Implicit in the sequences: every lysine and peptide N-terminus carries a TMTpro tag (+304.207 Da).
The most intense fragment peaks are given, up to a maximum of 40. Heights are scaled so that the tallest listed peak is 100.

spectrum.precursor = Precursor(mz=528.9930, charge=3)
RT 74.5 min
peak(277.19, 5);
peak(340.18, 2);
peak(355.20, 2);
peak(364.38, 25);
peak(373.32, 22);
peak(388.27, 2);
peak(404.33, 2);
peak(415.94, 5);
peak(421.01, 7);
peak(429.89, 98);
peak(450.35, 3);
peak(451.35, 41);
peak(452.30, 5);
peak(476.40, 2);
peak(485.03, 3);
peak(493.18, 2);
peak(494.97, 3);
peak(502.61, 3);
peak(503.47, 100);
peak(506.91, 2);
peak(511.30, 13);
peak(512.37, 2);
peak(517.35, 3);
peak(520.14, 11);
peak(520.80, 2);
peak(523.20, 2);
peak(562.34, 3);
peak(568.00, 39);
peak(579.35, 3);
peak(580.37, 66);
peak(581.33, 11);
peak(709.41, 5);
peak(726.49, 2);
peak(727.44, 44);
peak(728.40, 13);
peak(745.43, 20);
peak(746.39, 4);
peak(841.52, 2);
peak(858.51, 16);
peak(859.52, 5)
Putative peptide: VVNQLFEK, 99%
Molecular formula: C61[13C]14H123N13[15N]4O19
Theoretical neutral mass: 1583.9532 Da
Error: +2.5 ppm
Intensity explained: 87%
Backbone bonds with an ion: 6 of 7
Protein match: Large ribosomal subunit protein eL8 (RpL7A, P46223)
Position in protein: 32-39
Precursor neutral mass: 1583.957 Da
Order not shown by the fragments: V2-N3
Ion assignments: 451.35 -> y1; 580.37 -> y2; 727.44 -> y3; 485.03 -> y5++; 404.33 -> b1; 745.43 -> b4; 373.32 -> b4++; 858.51 -> b5; 429.89 -> b5++; 503.47 -> b6++; 568.00 -> b7++; 562.34 -> y2-H2O; 709.41 -> y3-H2O; 841.52 -> b5-NH3; 364.38 -> y3++ or b4-H2O++; 452.30 -> y1 13C; 581.33 -> y2 13C; 728.40 -> y3 13C; 746.39 -> b4 13C; 859.52 -> b5 13C

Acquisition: The biological source of the sample is Drosophila melanogaster. The study maps proteins in proximity to the receptor tyrosine kinase Alk in the Drosophila larval brain by in vivo proximity labelling with BirA*, TurboID and miniTurbo fused to endogenous Alk via CRISPR/Cas9 knock-in. Biotinylated proteins were enriched on streptavidin and quantified by multiplexed TMTpro LC-MS/MS against control brains. Conditions of this sample: material: larval brain; extract: streptavidin pull-down of biotinylated proteins. The proteins underwent trypsin digestion. Peptides were fragmented with CID and the spectra were recorded on Orbitrap Fusion Lumos. The fragment scans are low resolution (about ±0.5 m/z).